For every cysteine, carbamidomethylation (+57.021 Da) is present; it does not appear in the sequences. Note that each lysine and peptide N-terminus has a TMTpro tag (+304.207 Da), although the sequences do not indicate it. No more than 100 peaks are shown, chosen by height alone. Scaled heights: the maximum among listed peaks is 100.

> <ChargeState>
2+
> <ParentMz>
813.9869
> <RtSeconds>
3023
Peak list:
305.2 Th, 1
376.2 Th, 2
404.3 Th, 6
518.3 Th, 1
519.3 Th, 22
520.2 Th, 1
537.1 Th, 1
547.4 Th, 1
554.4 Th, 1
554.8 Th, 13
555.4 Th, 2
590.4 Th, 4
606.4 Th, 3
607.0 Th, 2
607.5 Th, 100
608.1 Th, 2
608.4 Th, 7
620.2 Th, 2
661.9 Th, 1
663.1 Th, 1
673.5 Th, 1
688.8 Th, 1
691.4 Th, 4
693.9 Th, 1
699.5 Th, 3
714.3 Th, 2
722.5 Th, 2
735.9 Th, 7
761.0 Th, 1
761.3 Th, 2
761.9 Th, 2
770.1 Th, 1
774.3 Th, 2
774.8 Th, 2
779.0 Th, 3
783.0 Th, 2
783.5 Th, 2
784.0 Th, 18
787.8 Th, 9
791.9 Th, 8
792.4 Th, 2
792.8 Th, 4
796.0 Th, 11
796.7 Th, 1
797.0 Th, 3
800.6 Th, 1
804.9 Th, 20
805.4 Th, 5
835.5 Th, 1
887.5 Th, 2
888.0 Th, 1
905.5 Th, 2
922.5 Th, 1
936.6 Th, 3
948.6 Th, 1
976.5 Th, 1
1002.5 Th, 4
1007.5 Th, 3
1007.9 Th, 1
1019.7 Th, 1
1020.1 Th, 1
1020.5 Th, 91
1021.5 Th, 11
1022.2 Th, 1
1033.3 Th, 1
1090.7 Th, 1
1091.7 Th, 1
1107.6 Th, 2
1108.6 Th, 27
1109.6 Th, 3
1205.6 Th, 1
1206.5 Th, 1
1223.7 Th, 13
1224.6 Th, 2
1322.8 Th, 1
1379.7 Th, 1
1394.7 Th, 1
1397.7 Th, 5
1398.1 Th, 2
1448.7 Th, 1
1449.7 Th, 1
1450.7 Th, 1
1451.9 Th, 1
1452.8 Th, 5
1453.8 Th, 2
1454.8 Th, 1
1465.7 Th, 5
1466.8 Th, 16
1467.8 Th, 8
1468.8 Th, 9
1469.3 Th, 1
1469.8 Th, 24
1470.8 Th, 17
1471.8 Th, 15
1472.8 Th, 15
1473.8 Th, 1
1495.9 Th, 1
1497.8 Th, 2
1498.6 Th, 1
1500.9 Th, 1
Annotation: y2 +KR 607.5, y5 +TID 936.6, y6 +A 1007.5, y7 +T 1108.6, y7^2+ 554.8, y8 +D 1223.7, b1 +V 404.3, b2 +D 519.3, b4 +TA 691.4, b5 +T 792.4, b6 +I 905.5, b7 +D 1020.5, b8 +K 1452.8, y2-NH3 590.4, b7-H2O 1002.5, a1 376.2, prec-H2O^2+ 804.9, b2 isotope 520.2, b7 isotope 1021.5, y7 isotope 1109.6, y8 isotope 1224.6, b8 isotope 1453.8
Proposed peptides:
1. VDTATIDKR (prob. 99%)
Mods: only the fixed ones; Elemental formula: C58[13C]14H125N15[15N]4O22; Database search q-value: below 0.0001; From protein: Elongation factor P (efp, A0A291Q3W2)

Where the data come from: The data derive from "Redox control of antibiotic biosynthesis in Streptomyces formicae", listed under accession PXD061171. Sample: Streptomyces formicae. Experimental condition: material: whole-cell biomass; medium: SFM agar; time: 5 days growth. Digestion: trypsin. Recorded with CID fragmentation (instrument: Orbitrap Eclipse). Fragments were measured at unit resolution, so match them within 0.5 m/z.